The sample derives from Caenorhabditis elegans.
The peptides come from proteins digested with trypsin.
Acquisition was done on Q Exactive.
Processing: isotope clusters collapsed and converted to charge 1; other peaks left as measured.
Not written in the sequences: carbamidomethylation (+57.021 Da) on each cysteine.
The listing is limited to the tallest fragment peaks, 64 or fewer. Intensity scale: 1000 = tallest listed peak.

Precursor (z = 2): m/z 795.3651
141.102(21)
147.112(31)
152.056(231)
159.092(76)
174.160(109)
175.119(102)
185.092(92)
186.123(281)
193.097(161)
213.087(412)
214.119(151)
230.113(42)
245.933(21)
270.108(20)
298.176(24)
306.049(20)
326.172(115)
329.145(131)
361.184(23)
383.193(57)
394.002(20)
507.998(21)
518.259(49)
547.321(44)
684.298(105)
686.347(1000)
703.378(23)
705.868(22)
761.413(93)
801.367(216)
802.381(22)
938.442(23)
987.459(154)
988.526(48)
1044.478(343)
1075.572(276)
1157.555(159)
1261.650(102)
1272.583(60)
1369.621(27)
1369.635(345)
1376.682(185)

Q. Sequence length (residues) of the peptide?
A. 14 residues in total.

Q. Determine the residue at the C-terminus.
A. Arginine, written R.

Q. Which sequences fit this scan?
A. GYPDIGWDPVEGER 99%

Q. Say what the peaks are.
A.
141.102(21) ?
147.112(31) ?
152.056(231) ?
159.092(76) imm. W
174.160(109) ?
175.119(102) y1
185.092(92) int. PD-28
186.123(281) ?
193.097(161) a2
213.087(412) int. PD
214.119(151) ?
230.113(42) ?
245.933(21) ?
270.108(20) ?
298.176(24) ?
306.049(20) ?
326.172(115) int. PDI
329.145(131) ?
361.184(23) y3
383.193(57) int. PDIG
394.002(20) ?
507.998(21) ?
518.259(49) ?
547.321(44) ?
684.298(105) int. PDIGWD
686.347(1000) y6
703.378(23) ?
705.868(22) ?
761.413(93) ?
801.367(216) y7
802.381(22) ?
938.442(23) ?
987.459(154) y8
988.526(48) ?
1044.478(343) y9
1075.572(276) ?
1157.555(159) y10
1261.650(102) ?
1272.583(60) y11
1369.621(27) ?
1369.635(345) y12
1376.682(185) ?

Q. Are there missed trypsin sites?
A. Zero.

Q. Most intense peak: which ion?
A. The ion observed at m/z 686.347 is y6. It represents the last 6 residues (PVEGER), charge 1+.

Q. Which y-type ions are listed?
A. y1, y3, y6, y7, y8, y9, y10, y11 and y12.

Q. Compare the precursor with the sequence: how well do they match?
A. Compared with the calculated m/z (795.3652), the error amounts to -0.1 ppm.